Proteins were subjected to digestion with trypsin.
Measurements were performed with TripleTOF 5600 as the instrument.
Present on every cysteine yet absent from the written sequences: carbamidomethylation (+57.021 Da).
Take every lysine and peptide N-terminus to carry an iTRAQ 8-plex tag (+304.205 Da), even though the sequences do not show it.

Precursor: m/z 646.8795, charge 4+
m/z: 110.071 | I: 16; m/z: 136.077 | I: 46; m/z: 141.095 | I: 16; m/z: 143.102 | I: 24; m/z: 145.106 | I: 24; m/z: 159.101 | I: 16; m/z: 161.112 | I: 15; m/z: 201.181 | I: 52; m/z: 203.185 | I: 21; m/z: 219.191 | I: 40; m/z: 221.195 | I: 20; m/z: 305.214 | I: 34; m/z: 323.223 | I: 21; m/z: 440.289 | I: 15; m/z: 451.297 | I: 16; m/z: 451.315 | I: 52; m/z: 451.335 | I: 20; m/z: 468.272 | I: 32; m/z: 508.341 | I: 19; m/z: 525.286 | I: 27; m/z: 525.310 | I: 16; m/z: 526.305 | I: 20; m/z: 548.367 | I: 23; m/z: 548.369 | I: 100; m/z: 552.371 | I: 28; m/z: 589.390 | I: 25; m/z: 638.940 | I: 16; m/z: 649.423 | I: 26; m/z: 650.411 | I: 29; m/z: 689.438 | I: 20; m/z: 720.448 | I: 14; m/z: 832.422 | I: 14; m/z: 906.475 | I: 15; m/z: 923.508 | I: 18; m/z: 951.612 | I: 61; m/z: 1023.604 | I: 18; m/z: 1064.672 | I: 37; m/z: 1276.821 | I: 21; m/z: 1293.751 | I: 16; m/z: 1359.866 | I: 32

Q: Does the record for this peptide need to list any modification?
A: The answer is no.

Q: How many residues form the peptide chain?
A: Length: 16 residues.

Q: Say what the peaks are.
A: 548.369 [y2], 951.612 [b3], 451.315 [y1], 1064.672 [b4], 1359.866 [b7-H2O], 589.390 [b5^2], 1276.821 [b6], 689.438 [b7^2], 720.448 [y4]

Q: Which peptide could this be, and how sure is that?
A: {"KVDIIVTPTTGMTAPK": 0.99}